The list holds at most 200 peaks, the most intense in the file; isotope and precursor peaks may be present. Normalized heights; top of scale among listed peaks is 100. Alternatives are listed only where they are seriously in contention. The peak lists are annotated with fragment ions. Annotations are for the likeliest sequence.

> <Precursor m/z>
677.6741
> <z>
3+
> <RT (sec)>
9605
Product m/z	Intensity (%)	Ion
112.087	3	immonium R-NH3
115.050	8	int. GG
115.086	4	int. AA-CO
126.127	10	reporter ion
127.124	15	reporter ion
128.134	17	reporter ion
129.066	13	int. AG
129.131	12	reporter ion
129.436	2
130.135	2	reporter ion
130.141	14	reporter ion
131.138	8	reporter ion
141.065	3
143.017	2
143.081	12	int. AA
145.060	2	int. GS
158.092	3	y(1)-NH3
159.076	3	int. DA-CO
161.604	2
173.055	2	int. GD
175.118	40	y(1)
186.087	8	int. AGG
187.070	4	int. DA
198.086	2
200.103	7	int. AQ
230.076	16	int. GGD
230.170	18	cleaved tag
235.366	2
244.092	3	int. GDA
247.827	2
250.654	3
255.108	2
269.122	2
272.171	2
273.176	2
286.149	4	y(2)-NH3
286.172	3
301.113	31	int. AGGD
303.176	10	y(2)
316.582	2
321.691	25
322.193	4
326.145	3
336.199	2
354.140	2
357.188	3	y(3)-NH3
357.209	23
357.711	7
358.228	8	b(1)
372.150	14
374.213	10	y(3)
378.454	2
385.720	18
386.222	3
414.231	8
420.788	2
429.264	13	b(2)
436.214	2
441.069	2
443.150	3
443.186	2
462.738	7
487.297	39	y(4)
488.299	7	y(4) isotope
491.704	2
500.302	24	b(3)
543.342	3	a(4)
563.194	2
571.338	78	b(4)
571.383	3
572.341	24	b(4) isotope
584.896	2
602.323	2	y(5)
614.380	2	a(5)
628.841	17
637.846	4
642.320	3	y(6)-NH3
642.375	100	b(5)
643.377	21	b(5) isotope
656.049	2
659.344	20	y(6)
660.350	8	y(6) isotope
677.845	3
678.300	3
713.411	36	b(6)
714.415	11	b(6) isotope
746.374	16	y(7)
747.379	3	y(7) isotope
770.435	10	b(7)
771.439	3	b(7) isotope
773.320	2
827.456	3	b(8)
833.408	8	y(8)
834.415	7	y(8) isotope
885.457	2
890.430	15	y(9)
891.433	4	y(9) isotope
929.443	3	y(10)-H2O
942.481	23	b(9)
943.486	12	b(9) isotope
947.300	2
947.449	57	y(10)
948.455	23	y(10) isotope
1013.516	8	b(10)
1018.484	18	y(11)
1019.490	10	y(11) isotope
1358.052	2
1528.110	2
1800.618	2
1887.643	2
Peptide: [TMT6plex]-QAAAAAGGDAAGGSSGDLAQR (0.99)
Mods: a TMT 6/10/11-plex tag on the N-terminus | Formula: C78[13C]4H136N27[15N]O32 | Calculated monoisotopic mass: 2029.9980 Da | Bond coverage: 20 of 20 | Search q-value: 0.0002 | Order not fixed by the main ion series: none

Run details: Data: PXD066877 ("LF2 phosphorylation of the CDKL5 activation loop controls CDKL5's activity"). The sample originates from Chlamydomonas reinhardtii. Flagella proteins separated by SDS-PAGE, in-gel trypsin digestion, TMT 6-plex labelling, high-pH reversed-phase fractionation (8 fractions) or Fe-NTA phosphopeptide enrichment; nanoLC C18 on Q Exactive Plus or Orbitrap Fusion. Sample details: method: TMT 6-plex, Q Exactive Plus. enzyme=trypsin. The data were collected using HCD fragmentation.